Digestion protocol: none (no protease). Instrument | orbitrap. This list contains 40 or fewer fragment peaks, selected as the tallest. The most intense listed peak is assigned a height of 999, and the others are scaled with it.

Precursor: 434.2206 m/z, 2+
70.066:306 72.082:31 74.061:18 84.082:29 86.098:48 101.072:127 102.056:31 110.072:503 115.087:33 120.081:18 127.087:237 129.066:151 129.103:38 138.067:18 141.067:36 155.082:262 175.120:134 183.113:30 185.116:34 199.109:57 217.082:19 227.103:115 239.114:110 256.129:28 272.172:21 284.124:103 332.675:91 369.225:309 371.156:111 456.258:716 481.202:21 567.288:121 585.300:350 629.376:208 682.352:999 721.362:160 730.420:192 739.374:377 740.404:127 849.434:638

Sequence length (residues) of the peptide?
It has 9 residues.

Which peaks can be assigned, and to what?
{"y_6": 682.352, "y_4": 456.258, "y_7": 739.374, "y_5": 585.300, "y_3": 369.225, "imm(P)": 70.066, "int(GP)": 155.082, "int(GP-CO)": 127.087, "y_7-H2O": 721.362, "b_2": 129.066, "y_1": 175.120, "a_2": 101.072, "y_5-H2O": 567.288, "int(PE)": 227.103, "int(GPES)": 371.156, "int(GPE)": 284.124, "y_6-H2O++": 332.675, "int(PE-CO)": 199.109, "imm(E)": 102.056, "y_2": 272.172, "b_6-H2O": 481.202, "int(ES)": 217.082}

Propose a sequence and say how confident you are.
1) GAGPESPPR [secure, 99%]

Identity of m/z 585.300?
You are looking at y_5 at m/z 585.300, which corresponds to the last 5 residues (ESPPR), charge 1+.